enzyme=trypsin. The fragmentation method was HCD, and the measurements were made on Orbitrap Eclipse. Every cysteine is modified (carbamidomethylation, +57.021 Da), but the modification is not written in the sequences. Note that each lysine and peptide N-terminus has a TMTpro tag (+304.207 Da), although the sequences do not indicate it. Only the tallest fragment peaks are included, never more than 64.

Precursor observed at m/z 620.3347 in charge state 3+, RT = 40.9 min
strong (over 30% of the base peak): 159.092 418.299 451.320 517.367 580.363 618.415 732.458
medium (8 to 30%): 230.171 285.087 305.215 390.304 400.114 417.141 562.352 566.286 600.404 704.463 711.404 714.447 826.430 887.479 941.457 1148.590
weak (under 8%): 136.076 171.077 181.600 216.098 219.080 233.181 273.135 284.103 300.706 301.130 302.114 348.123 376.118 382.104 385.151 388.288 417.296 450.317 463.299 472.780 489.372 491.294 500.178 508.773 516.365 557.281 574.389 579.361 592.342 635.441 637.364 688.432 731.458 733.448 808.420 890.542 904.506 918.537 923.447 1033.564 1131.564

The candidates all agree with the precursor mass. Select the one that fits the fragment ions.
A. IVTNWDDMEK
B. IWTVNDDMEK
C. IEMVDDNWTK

A: IVTNWDDMEK. Match counts for b and y ions: 12 for A, 9 for B and 2 for C.

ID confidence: 0.99
Ion assignments:
159.092 imm(W)
216.098 TN internal
273.135 NW-28 internal
301.130 NW internal
302.114 WD internal
305.215 tag ion
376.118 DME internal
390.304 a1
417.141 WDD internal
418.299 b1
451.320 y1
489.372 a2
517.367 b2
562.352 y2-18
580.363 y2
600.404 b3-18
618.415 b3
704.463 a4
711.404 y3
714.447 b4-18
732.458 b4
808.420 y4-18
826.430 y4
890.542 a5
918.537 b5
923.447 y5-18
941.457 y5
1033.564 b6
1131.564 b7-17
1148.590 b7